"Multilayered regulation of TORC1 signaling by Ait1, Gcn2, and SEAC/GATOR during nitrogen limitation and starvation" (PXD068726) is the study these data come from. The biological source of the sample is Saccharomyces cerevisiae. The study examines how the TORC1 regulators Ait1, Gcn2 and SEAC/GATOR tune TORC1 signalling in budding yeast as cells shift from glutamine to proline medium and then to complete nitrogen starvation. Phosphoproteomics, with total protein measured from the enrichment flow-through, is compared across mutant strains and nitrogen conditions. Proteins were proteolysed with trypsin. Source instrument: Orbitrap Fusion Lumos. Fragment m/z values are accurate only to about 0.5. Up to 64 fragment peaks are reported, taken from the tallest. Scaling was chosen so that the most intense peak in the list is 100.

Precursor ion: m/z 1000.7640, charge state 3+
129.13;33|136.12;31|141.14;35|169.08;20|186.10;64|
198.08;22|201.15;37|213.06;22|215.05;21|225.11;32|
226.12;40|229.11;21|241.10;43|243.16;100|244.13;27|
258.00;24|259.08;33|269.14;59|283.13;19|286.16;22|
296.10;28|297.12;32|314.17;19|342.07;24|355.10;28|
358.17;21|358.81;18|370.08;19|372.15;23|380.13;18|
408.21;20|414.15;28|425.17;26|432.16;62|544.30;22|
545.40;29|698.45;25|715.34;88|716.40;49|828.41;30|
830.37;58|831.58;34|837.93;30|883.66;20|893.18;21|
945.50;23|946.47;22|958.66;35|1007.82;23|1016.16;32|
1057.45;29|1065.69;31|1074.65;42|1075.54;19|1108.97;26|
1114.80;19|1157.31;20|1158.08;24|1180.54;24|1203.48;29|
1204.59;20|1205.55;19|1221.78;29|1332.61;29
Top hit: ANGAEENSVDLEET(+79.97)EEEEDDGLIREK [0.95]
Chemical formula: C117H187N32O58P | Mass error: +9.9 ppm
Identified fragments:
* 129.13 = y1-H2O
* 169.08 = b2-NH3
* 186.10 = b2
* 215.05 = a3
* 225.11 = b3-H2O
* 226.12 = b3-NH3
* 243.16 = b3
* 286.16 = a4
* 296.10 = b4-H2O
* 297.12 = b4-NH3
* 314.17 = b4
* 358.17 = y6^2+
* 425.17 = b5-H2O
* 432.16 = y3
* 544.30 = a6
* 545.40 = y4
* 698.45 = y6-NH3
* 715.34 = y6
* 716.40 = y6 iso1
* 830.37 = y7
* 945.50 = y8
* 958.66 = y16-H3PO4^2+
* 1007.82 = y16^2+
* 1016.16 = y17-H3PO4^2+
* 1057.45 = y9-NH3
* 1074.65 = y9
* 1075.54 = y9 iso1
* 1108.97 = y19-H3PO4^2+
* 1114.80 = y18^2+
* 1158.08 = y19^2+
* 1203.48 = y10
* 1204.59 = y10 iso1
* 1332.61 = y11